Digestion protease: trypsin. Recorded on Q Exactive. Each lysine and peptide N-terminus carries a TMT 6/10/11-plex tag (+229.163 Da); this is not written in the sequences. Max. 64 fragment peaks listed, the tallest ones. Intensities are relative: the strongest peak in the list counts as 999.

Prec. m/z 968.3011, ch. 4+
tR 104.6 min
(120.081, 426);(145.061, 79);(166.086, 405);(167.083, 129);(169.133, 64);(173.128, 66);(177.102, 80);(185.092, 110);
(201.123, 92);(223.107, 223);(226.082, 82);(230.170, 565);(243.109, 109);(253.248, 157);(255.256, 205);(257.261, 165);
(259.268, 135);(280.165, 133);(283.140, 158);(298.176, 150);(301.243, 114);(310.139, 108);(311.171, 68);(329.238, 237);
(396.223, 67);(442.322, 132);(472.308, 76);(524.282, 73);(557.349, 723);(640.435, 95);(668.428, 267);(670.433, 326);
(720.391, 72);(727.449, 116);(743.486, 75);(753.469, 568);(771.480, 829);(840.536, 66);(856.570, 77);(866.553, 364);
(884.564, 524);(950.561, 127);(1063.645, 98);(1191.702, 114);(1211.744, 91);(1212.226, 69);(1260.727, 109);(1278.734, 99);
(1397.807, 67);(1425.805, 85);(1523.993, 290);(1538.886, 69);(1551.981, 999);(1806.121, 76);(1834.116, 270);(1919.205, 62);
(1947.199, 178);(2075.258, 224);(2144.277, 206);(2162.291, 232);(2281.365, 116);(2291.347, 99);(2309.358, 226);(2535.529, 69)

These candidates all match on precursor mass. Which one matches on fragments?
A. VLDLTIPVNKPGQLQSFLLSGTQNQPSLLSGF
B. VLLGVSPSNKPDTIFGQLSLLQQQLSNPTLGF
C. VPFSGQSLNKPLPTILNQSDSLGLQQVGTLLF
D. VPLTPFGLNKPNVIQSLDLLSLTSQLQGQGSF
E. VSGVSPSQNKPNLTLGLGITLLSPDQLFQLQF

A, namely VLDLTIPVNKPGQLQSFLLSGTQNQPSLLSGF. A count of matched b and y ions gives 17 for A, 5 for B, 2 for C, 4 for D and 3 for E.

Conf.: very high, 99%
Identified fragments:
y1 166.086
y2 223.107
y3 310.139
y7 720.391
b1 329.238
b2 442.322
b3 557.349
b4 670.433
b5 771.480
b6 884.564
b10 1551.981
b13 1834.116
b14 1947.199
b15 2075.258
b16 2162.291
b17 2309.358
b19 2535.529
b5-H2O 753.469
b6-H2O 866.553
b16-H2O 2144.277
b17-H2O 2291.347
a1 301.243
a5 743.486
a6 856.570
a10 1523.993
a13 1806.121
a14 1919.205
a17 2281.365
internal-SG 145.061
internal-PS-H2O 167.083
internal-LS-CO 173.128
internal-PS 185.092
internal-LS 201.123
internal-QN 243.109
internal-PSL-H2O 280.165
internal-PGQ 283.140
internal-PSL 298.176
internal-PVN 311.171
internal-PGQL 396.223
internal-NK 472.308
internal-PGQLQ 524.282
internal-PVNK 668.428
imm F 120.081
cleaved tag 230.170